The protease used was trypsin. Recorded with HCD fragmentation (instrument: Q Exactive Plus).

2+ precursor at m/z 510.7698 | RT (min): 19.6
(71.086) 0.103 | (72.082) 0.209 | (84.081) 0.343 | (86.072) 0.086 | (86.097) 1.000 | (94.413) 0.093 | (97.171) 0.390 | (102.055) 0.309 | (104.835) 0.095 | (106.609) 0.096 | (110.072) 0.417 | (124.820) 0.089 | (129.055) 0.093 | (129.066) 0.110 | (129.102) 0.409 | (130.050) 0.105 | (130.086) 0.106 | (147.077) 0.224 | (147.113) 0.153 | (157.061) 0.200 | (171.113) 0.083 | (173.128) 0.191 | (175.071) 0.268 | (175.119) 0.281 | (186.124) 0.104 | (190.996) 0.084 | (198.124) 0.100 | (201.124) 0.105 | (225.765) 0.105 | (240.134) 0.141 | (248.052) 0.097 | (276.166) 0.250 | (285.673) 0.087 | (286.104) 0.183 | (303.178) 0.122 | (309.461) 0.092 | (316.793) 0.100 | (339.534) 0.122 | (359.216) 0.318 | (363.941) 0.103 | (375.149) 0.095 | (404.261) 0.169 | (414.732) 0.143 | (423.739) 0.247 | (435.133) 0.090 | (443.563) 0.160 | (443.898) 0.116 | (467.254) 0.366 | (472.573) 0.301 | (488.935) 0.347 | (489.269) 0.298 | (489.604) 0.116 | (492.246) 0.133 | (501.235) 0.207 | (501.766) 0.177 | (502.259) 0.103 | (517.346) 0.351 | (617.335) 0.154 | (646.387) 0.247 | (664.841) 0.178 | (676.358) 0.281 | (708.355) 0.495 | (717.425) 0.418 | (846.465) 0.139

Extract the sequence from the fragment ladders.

The precursor m/z of 510.7698 at charge 2+ translates to a neutral mass of 1019.525 Da.

y series, read from the C-terminus, starting from water plus a proton (19.018):
y1 175.119: +156.101 = R
y2 276.166: +101.047 = T
y3 404.261: +128.095 = K
y4 517.346: +113.085 = L/I
y5 646.387: +129.041 = E
y6 717.425: +71.038 = A
y7 846.465: +129.040 = E
Step from the last y ion to MH+: 174.07 = a mass that would fit S + S

For the b series, read from the N-terminus and start from a proton (1.007):
b2 175.071: +174.064 = a mass that would fit S + S
b4 375.149: +200.078 = a gap (could be A + E, in either order)

The steps fix [gap 174.064]EAELKTR, where a mass stands for residues that they leave open. L is written for L/I.

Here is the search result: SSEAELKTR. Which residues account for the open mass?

Gap 174.064 -> SS (174.064)
Peptide mass: 1019.525 Da (calculated).

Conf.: 0.99
Peak annotations: imm(K-NH3) = 84.081, imm(L/I) = 86.097, imm(E) = 102.055, a2+ = 147.077, b2-H2O+ = 157.061, b2+ = 175.071, y1+ = 175.119, y2+ = 276.166, b3-H2O+ = 286.104, y6++ = 359.216, b4+ = 375.149, y3+ = 404.261, y7-H2O++ = 414.732, y7++ = 423.739, y8++ = 467.254, prec-H2O++ = 501.766, prec-NH3++ = 502.259, y4+ = 517.346, y5+ = 646.387, y6+ = 717.425, y7+ = 846.465